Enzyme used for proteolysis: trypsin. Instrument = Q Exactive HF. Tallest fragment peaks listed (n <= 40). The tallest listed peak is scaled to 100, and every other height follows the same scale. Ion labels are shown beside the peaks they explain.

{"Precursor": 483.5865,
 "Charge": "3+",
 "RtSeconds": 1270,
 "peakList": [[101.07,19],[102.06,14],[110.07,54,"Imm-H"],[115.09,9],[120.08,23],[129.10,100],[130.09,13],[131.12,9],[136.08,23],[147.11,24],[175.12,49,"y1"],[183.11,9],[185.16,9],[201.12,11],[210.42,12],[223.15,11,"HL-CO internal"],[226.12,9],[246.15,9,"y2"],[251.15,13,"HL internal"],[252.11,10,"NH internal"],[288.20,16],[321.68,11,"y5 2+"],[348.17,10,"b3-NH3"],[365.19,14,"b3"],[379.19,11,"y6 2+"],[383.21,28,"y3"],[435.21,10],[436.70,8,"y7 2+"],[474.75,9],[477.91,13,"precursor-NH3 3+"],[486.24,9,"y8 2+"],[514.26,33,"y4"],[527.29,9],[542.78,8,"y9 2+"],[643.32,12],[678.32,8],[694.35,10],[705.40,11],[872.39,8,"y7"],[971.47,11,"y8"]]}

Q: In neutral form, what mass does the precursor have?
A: 1447.738 Da. Working: subtract the proton mass 1.00728 from the m/z, then multiply by 3.

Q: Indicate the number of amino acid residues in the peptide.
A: 12 amino acid residues.

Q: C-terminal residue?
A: Arginine (R).

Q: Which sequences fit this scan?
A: LNHLVDDKMHAR
Est. probability: 99%

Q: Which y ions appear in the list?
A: y1, y2, y3, y4, y5, y6, y7, y8 and y9.

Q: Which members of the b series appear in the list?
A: b3.